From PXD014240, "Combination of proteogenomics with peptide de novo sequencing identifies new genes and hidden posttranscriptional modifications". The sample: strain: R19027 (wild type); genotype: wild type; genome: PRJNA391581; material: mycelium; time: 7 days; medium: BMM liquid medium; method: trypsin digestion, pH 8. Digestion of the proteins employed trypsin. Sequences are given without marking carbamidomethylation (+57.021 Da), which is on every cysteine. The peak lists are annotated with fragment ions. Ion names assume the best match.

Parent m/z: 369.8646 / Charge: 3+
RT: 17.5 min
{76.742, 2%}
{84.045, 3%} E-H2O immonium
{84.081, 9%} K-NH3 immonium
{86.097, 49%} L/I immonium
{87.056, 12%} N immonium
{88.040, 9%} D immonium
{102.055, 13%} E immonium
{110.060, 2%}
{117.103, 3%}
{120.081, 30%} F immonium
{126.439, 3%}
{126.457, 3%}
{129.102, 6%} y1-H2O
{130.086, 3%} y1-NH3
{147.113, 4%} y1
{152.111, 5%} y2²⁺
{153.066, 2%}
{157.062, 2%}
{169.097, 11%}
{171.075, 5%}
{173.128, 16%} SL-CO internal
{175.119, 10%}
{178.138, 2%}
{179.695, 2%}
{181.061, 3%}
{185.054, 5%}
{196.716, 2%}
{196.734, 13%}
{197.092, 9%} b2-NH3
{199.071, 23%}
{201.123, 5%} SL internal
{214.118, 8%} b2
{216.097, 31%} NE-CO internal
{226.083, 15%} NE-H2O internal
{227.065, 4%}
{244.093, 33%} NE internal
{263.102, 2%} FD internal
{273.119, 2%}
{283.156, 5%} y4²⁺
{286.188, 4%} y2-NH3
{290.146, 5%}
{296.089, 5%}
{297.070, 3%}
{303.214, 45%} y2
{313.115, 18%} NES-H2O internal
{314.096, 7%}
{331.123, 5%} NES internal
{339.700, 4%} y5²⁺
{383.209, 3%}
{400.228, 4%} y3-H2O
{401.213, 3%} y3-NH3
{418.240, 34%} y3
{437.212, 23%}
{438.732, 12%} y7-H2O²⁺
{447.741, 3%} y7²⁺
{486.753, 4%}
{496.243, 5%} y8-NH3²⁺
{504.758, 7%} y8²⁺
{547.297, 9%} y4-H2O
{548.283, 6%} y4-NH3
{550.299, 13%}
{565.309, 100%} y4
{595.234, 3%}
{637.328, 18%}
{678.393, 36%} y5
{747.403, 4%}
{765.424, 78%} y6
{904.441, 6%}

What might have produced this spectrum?
1. VNESLFDRK [0.99]

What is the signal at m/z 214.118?
That peak, m/z 214.118, is b2: the first 2 residues (VN), charge 1+.

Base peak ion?
m/z 565.309 represents y4, namely the last 4 residues (FDRK), charge 1+.

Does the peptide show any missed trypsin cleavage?
1 missed, following R8.